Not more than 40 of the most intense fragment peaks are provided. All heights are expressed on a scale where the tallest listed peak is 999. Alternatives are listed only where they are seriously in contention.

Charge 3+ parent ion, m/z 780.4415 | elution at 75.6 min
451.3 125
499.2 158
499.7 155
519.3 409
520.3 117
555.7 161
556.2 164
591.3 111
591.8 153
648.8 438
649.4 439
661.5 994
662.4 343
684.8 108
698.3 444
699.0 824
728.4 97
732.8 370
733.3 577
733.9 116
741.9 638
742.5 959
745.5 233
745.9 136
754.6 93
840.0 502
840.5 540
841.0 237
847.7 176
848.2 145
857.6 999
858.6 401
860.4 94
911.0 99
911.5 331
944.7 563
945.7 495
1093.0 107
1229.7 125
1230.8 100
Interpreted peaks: 451.3 y1 +K[+304.2071] | 661.5 y3 +PL | 857.6 y5 +PV | 944.7 y6 +S | 1229.7 y9 +ADV | 911.5 y14 2+ | 519.3 b2 +[+304.2071]-VD | 745.5 b4 +PE | 860.4 b5 +D | 499.2 b6 2+ +H | 555.7 b7 2+ +I | 591.3 b8 2+ +A | 648.8 b9 2+ +D | 698.3 b10 2+ +V | 741.9 b11 2+ +S | 840.0 b13 2+ +PV | 520.3 b2 isotope | 662.4 y3 isotope | 858.6 y5 isotope | 1230.8 y9 isotope
Candidate: [+304.2071]-VDPEDHIADVSPVPLK[+304.2071]
Match confidence: secure, 99%
Theoretical neutral mass: 2338.3030 Da; Mass error: -0.1 ppm; Share of listed intensity explained: 55%; Bond coverage: 11 of 15; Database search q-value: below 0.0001; Taxon: Streptomyces formicae; Neutral mass: 2338.303 Da; Residues whose order the peaks leave open: V1-D2, P3-E4, P12-V13, P14-L15

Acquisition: The sample material stems from Streptomyces formicae. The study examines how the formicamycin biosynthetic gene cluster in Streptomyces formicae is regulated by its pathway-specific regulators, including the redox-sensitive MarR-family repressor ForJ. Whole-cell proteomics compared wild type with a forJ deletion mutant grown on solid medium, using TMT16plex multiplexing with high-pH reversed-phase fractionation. Recorded for this sample: material: whole-cell biomass; medium: SFM agar; time: 5 days growth. Proteins were digested with trypsin. Which instrument and fragmentation? Orbitrap Eclipse and CID. Expect fragment mass errors of up to 0.5 m/z.